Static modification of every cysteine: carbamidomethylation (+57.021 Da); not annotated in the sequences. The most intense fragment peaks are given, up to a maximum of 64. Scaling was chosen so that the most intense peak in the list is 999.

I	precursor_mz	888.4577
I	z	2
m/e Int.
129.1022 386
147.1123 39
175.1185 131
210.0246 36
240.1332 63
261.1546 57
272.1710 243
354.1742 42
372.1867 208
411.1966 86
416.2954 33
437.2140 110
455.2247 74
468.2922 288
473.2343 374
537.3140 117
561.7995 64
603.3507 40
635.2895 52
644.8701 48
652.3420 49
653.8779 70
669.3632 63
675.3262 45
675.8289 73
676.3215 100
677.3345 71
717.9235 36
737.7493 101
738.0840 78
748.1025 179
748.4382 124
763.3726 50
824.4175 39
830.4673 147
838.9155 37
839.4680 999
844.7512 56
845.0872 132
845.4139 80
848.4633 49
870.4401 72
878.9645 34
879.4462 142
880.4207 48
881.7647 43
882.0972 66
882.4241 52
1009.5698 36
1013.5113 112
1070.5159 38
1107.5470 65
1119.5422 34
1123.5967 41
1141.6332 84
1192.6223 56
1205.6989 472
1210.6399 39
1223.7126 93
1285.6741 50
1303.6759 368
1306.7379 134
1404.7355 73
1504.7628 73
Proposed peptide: GGEKTPVSGSLKS[Phospho]PVPR
Assignment confidence: 0.99
Mods: phosphorylation on S13
Bond coverage: 8 of 16
Species: Mus musculus
Order not shown by the fragments: G1-K4, P6-V7, S8-L11, P14-V15
Peak identities: y1 = 175.1185, y2 = 272.1710, y4 = 468.2922, y5 = 635.2895, y10 = 1107.5470, y12 = 1303.6759, y12^2 = 652.3420, y13 = 1404.7355, b4 = 372.1867, b5 = 473.2343, b7 = 669.3632, b11 = 1013.5113, b12 = 1141.6332, y5-98 = 537.3140, y10-98 = 1009.5698, y12-98 = 1205.6989, y12-18 = 1285.6741, y12-98^2 = 603.3507, y13-98 = 1306.7379, y13-98^2 = 653.8779, y14-98^2 = 717.9235, b4-18 = 354.1742, b5-18 = 455.2247, b10-18 = 882.4241, b12-18 = 1123.5967, b13-98 = 1210.6399, prec-98^2 = 839.4680, prec-18^2 = 879.4462

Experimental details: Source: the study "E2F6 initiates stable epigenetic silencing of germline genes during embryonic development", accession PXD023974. The sample originates from Mus musculus. Sample conditions: strain: E14TG2a embryonic stem cells; material: nuclear extract; genotype: control (no tagged E2F6); treatment: anti-HA immunoprecipitation. These spectra were measured on Q Exactive Plus.